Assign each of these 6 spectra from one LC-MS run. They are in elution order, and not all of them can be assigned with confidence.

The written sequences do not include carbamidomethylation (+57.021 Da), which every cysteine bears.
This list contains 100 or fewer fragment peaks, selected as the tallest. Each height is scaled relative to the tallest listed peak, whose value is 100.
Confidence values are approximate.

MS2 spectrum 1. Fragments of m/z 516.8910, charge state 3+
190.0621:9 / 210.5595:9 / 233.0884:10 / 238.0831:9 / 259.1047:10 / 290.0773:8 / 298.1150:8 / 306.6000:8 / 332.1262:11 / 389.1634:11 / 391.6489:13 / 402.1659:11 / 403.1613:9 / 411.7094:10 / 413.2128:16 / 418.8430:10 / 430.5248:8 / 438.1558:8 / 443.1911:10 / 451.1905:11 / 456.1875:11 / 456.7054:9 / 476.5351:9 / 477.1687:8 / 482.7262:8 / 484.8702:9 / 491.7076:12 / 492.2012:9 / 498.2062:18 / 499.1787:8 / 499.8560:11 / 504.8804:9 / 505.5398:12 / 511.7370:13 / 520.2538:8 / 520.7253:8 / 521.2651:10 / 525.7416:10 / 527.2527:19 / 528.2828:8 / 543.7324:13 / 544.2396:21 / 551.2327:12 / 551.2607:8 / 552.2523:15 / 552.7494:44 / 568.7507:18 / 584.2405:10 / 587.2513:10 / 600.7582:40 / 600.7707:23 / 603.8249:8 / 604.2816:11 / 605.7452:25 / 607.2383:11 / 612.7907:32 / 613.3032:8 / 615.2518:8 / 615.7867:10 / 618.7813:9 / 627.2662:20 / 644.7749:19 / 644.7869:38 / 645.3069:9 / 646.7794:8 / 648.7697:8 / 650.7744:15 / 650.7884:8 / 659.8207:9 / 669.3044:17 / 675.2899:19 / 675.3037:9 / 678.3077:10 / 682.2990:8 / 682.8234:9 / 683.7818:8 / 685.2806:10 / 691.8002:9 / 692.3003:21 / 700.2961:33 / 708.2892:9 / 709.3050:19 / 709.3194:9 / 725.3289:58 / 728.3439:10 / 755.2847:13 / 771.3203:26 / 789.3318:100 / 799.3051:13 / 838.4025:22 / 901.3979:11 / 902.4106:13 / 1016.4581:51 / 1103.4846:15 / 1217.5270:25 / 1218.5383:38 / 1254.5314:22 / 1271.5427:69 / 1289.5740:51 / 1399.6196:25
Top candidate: MEANSNLNM(+15.99)N(+0.98)HTR
Match probability: 0.85
Next best: MEANSNLNMN(+0.98)H(+15.99)TR - 0.05; MEANSNLN(+0.98)M(+15.99)NHTR - 0.05
These differ only in where the modification sits.
Modified residues: oxidation on M9 and deamidation on N10
Elemental formula: C59H97N21O24S2
Share of listed intensity explained: 38%
Cleavages seen: 8 of 12
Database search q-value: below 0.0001
Annotation, taking the likeliest candidate:
- 332.1262: b(3)+
- 443.1911: y(7)-NH3++
- 543.7324: y(9)-NH3++
- 552.2523: y(9)++
- 600.7582: y(10)-NH3++
- 612.7907: y(11)-CH4SO++
- 644.7869: y(11)++
- 675.2899: y(5)+
- 700.2961: y(12)-H2O++
- 709.3050: y(12)++
- 725.3289: y(6)-CH4SO+
- 771.3203: y(6)-H2O+
- 789.3318: y(6)+
- 902.4106: y(7)+
- 1016.4581: y(8)+
- 1103.4846: y(9)+
- 1217.5270: y(10)+
- 1271.5427: y(11)-NH3+
- 1399.6196: y(12)-H2O+

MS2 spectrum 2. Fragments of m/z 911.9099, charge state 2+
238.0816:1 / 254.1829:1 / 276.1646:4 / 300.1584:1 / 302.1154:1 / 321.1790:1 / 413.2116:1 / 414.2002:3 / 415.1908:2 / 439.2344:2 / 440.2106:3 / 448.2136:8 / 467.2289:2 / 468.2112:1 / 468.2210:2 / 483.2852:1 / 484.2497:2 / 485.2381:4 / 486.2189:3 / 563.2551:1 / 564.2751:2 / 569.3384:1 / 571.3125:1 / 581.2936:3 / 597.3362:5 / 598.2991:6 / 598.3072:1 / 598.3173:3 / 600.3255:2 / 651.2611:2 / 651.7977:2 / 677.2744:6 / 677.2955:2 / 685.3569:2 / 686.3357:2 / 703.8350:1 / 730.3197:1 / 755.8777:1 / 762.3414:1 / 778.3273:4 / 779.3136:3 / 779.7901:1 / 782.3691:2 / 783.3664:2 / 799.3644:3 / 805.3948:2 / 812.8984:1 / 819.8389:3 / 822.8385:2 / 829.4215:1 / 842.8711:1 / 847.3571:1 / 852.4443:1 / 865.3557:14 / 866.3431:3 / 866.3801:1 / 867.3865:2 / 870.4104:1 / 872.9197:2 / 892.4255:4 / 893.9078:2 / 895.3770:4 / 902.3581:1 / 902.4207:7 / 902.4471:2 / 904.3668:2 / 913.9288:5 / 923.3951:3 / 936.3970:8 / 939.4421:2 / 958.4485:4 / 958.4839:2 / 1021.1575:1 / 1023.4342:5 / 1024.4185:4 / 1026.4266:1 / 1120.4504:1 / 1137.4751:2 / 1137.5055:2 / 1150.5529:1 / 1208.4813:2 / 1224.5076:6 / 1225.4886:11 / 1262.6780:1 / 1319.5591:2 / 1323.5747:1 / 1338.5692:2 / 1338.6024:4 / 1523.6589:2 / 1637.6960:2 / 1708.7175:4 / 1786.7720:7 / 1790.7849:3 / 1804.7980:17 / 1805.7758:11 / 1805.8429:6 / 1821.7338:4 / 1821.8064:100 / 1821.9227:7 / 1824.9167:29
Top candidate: LAN(+0.98)NALSN(+0.98)SASTNDGDTR
Match probability: 0.80
Next best: LAN(+0.98)NALSNSASTNDGDTR selected as M+1 - 0.05
The extra dalton could be deamidation or an isotope peak.
Annotation, taking the likeliest candidate:
- 276.1646: y(2)+
- 300.1584: b(3)+
- 414.2002: b(4)+
- 448.2136: y(4)+
- 467.2289: b(5)-H2O+
- 468.2112: b(5)-NH3+
- 485.2381: b(5)+
- 581.2936: b(6)-NH3+
- 598.3173: b(6)+
- 677.2744: y(6)+
- 685.3569: b(7)+
- 762.3414: y(15)++
- 778.3273: y(7)+
- 782.3691: b(8)-H2O+
- 783.3664: b(8)-NH3+
- 819.8389: y(16)++
- 847.3571: y(8)-H2O+
- 865.3557: y(8)+
- 936.3970: y(9)+
- 958.4485: b(10)+
- 1023.4342: y(10)+
- 1120.4504: y(11)-H2O+
- 1208.4813: y(12)-NH3+
- 1225.4886: y(12)+
- 1338.5692: y(13)+
- 1523.6589: y(15)+

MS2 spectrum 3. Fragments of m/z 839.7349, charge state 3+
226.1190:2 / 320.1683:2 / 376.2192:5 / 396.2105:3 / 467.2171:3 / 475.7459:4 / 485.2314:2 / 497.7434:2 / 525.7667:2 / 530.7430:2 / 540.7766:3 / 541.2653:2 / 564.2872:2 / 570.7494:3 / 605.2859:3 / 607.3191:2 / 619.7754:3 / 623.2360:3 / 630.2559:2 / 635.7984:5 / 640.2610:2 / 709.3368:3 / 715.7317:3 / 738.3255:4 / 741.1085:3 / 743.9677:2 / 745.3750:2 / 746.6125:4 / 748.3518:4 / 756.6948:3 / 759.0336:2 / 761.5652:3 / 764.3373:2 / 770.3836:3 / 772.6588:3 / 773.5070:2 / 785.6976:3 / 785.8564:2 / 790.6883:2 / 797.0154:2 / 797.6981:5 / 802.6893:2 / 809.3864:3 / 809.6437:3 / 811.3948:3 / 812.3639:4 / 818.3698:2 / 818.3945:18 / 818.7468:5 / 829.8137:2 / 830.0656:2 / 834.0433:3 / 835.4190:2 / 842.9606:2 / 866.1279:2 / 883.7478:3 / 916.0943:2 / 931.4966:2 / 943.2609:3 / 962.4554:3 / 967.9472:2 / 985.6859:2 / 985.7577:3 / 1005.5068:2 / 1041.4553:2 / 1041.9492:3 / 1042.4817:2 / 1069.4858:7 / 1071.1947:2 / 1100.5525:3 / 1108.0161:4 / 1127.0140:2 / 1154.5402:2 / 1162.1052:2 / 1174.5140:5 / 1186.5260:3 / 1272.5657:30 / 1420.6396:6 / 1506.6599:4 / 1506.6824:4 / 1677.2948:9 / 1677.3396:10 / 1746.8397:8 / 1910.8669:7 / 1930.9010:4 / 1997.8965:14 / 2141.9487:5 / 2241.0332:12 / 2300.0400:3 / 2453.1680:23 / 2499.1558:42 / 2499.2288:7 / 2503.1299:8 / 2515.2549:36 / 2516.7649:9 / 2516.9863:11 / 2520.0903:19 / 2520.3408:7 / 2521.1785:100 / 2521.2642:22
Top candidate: no peptide assigned

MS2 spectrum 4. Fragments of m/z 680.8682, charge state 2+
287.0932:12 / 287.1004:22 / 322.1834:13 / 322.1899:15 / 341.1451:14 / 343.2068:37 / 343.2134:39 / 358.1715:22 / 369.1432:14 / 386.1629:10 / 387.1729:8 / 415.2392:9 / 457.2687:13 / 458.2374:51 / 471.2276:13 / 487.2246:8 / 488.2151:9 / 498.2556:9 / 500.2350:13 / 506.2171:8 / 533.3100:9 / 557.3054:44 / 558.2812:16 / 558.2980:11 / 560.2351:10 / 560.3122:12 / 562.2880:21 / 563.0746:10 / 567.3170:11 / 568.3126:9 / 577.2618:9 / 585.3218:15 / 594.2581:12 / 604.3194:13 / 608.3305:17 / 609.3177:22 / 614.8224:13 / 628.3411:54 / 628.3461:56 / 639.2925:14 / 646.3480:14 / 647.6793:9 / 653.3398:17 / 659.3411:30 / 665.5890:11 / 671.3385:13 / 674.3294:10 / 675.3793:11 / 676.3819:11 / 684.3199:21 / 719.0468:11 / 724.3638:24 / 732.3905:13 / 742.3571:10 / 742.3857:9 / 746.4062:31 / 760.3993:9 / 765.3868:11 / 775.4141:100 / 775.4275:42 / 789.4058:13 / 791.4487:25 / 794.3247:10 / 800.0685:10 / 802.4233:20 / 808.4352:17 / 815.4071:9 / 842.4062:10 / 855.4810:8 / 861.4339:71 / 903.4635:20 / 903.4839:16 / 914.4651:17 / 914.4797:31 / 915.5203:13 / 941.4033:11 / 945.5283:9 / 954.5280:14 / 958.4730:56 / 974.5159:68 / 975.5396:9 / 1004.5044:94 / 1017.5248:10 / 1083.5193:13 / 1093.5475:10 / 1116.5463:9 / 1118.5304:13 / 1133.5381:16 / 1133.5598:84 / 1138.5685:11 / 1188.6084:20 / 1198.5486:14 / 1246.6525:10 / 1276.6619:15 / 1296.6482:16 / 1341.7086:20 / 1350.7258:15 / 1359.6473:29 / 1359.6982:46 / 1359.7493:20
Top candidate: ILQ(+0.98)TQFAVDPAR selected as M+1
Match probability: 0.90
Next best: none close
Modified residues: deamidation on Q3
Elemental formula: C61H98N16O19
Share of listed intensity explained: 29%
Cleavages seen: 9 of 11
Annotation:
- 343.2068: y(3)+
- 457.2687: b(4)+
- 458.2374: y(4)+
- 557.3054: y(5)+
- 558.2812: y(10)-H2O++
- 567.3170: b(5)-H2O+
- 585.3218: b(5)+
- 614.8224: y(11)-H2O++
- 628.3411: y(6)+
- 732.3905: b(6)+
- 775.4141: y(7)+
- 903.4635: y(8)+
- 1004.5044: y(9)+
- 1017.5248: b(9)+
- 1116.5463: y(10)-NH3+
- 1133.5598: y(10)+
- 1246.6525: y(11)+

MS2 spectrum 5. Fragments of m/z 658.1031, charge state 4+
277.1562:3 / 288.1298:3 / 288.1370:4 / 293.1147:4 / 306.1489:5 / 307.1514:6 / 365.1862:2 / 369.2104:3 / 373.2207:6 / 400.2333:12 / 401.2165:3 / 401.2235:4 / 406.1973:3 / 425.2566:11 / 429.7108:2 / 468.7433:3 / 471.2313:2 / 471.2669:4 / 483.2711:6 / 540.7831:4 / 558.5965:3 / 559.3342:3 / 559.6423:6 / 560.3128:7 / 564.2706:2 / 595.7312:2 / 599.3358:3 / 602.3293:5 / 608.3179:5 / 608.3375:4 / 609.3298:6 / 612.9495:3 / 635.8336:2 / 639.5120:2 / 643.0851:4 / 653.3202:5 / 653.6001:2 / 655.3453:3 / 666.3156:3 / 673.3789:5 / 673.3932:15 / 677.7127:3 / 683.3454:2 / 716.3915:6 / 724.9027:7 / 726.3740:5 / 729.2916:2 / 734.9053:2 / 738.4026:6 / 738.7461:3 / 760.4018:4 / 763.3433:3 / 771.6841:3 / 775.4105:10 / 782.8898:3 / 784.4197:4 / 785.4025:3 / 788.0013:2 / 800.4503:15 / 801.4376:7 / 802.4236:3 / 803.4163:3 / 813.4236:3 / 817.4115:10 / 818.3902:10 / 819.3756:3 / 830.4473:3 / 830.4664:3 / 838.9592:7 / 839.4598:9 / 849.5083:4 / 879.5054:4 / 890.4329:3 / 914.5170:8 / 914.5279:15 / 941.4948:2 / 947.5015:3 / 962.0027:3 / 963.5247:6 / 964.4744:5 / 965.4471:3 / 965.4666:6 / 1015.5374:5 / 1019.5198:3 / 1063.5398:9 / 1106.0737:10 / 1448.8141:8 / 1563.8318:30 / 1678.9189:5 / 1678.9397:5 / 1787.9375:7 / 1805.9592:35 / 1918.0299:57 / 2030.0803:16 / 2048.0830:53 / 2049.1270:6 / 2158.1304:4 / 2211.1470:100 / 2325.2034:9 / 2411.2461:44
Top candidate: AFSLYELELDQ(+0.98)IKNDLKHAPQR
Match probability: 0.60
Next best: AFSLYELELDQIKN(+0.98)DLKHAPQR - 0.35
These differ only in where the modification sits.
Annotation, taking the likeliest candidate:
- 277.1562: internal LY
- 288.1370: b(3)-H2O+
- 293.1147: internal YE
- 306.1489: b(3)+
- 400.2333: y(3)+
- 401.2165: b(4)-H2O+
- 406.1973: internal LYE
- 425.2566: y(7)++
- 471.2669: y(4)+
- 559.6423: y(14)+++
- 608.3179: y(5)+
- 653.6001: p-H2O++++
- 716.3915: y(12)-NH3++
- 724.9027: y(12)++
- 775.4105: y(19)+++
- 830.4473: y(14)-NH3++
- 838.9592: y(14)++
- 839.4598: y(14)++ isotope
- 849.5083: y(7)+
- 947.5015: y(8)-NH3+
- 1015.5374: y(17)-H2O++
- 1106.0737: y(18)++
- 1448.8141: y(12)+
- 1563.8318: y(13)+
- 1787.9375: y(15)-H2O+
- 1805.9592: y(15)+
- 2030.0803: y(17)-H2O+
- 2048.0830: y(17)+
- 2211.1470: y(18)+
- 2411.2461: y(20)+

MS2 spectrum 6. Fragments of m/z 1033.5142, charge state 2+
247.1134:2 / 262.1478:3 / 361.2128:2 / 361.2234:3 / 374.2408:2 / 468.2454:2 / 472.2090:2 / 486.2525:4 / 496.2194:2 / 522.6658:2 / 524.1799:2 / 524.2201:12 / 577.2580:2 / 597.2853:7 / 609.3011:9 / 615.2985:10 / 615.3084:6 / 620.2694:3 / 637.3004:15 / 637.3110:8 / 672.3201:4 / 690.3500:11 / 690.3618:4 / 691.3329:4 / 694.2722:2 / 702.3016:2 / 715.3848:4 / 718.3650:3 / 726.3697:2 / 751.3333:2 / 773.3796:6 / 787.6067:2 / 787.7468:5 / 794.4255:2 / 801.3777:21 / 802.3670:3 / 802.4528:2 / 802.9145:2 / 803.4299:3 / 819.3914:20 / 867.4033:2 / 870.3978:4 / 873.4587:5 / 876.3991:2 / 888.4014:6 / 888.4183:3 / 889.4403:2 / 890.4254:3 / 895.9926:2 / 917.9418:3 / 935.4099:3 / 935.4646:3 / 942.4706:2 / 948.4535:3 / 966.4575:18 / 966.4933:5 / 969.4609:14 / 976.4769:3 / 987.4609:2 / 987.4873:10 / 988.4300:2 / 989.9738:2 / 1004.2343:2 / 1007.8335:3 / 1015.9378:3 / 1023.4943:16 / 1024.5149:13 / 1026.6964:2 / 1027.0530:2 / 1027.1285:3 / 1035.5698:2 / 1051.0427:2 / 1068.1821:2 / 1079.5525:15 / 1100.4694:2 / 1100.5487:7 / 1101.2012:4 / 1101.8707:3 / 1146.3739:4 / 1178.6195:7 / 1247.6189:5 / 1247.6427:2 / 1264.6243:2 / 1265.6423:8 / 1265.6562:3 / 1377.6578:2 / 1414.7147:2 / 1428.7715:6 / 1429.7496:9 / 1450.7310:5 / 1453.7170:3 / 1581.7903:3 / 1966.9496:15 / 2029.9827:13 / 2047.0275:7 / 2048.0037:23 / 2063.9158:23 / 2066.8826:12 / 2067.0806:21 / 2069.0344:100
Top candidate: VPTSTEWSVLFQ(+0.98)NNTVSR
Match probability: 0.45
Next best: VPTSTEWSVLFQNN(+0.98)TVSR - 0.30; VPTSTEWSVLFQN(+0.98)NTVSR - 0.25
These differ only in where the modification sits.
Annotation, taking the likeliest candidate:
- 262.1478: y(2)+
- 361.2234: y(3)+
- 468.2454: b(5)-H2O+
- 486.2525: b(5)+
- 597.2853: b(6)-H2O+
- 615.2985: b(6)+
- 690.3500: y(6)+
- 726.3697: y(12)++
- 773.3796: a(7)+
- 801.3777: b(7)+
- 802.3670: y(7)-NH3+
- 819.3914: y(7)+
- 870.3978: b(8)-H2O+
- 876.3991: y(15)-NH3++
- 888.4014: b(8)+
- 935.4646: y(16)++
- 948.4535: y(8)-H2O+
- 966.4575: y(8)+
- 969.4609: b(9)-H2O+
- 987.4873: b(9)+
- 1024.5149: p-H2O++
- 1079.5525: y(9)+
- 1100.5487: b(10)+
- 1178.6195: y(10)+
- 1247.6189: b(11)+
- 1247.6427: y(11)-H2O+
- 1265.6423: y(11)+
- 1966.9496: y(17)+

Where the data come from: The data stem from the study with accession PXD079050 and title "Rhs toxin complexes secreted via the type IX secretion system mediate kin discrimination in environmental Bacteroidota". Derived from Chryseobacterium nematophagum. Conditions of this sample: material: culture supernatant (secreted proteins); genotype: wild type; time: overnight culture; extract: TCA precipitation. The proteins were cleaved with trypsin. Spectra from timsTOF HT.